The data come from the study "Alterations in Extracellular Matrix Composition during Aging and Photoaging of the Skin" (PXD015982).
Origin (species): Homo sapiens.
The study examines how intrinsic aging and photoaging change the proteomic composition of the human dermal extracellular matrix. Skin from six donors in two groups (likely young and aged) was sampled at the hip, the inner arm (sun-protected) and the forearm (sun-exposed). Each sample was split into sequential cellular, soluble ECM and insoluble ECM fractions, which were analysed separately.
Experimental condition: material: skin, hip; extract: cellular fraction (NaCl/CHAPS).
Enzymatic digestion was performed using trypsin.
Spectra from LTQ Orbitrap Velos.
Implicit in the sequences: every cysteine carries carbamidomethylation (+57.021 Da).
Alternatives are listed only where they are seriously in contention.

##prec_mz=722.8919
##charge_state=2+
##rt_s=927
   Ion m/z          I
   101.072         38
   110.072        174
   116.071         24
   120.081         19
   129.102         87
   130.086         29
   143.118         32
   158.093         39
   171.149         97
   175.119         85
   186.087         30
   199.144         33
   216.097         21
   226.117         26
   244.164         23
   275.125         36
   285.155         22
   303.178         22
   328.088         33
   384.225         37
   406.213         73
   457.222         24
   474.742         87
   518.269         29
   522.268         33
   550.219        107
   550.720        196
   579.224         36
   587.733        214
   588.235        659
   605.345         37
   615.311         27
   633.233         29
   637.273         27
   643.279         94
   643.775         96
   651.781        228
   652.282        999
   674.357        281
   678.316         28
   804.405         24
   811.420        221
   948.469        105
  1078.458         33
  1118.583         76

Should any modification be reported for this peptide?
Modifications to report: none.

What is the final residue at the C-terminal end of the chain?
Arginine, symbol R.

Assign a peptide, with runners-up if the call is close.
VVQGLHHGVSQAGR (99%)

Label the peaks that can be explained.
175.119 -> y1 | 303.178 -> y3 | 518.269 -> y5 | 674.357 -> y7 | 811.420 -> y8 | 406.213 -> y8++ | 948.469 -> y9 | 474.742 -> y9++ | 1118.583 -> y11 | 199.144 -> b2 | 384.225 -> b4 | 158.093 -> y1-NH3 | 615.311 -> y12-NH3++ | 171.149 -> a2 | 285.155 -> VQG internal | 101.072 -> imm(Q) | 110.072 -> imm(H)